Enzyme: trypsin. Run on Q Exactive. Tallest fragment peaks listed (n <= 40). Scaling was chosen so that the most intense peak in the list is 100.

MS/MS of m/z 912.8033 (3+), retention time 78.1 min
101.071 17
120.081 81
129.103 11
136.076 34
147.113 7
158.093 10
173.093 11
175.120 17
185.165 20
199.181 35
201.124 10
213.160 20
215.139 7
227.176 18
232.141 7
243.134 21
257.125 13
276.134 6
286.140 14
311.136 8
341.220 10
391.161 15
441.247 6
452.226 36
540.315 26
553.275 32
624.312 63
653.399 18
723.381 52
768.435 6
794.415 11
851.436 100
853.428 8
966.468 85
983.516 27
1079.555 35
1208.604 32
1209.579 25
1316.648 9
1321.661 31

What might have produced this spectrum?
VIQQALDSAGFADVLELDGAVATGYGR
Match confidence: 99%
Alternative assignments: none found

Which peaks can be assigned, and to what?
101.07 -> imm(Q), 120.08 -> imm(F), 136.08 -> imm(Y), 158.09 -> y1-NH3, 173.09 -> int(AT), 175.12 -> y1, 185.17 -> a2, 213.16 -> b2, 215.14 -> int(LE-CO), 232.14 -> y2, 243.13 -> int(LE), 257.13 -> int(QQ), 276.13 -> int(AGF), 286.14 -> int(ADV), 341.22 -> b3, 391.16 -> int(GFAD), 441.25 -> int(IQQA), 452.23 -> y4, 540.32 -> b5, 553.28 -> y5, 624.31 -> y6, 653.40 -> b6, 723.38 -> y7, 768.44 -> b7, 794.42 -> y8, 851.44 -> y9, 966.47 -> y10, 983.52 -> b10, 1079.56 -> y11, 1208.60 -> y12, 1316.65 -> b13

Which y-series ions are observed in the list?
y1, y2, y4, y5, y6, y7, y8, y9, y10, y11 and y12.

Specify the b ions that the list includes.
b2, b3, b5, b6, b7, b10 and b13.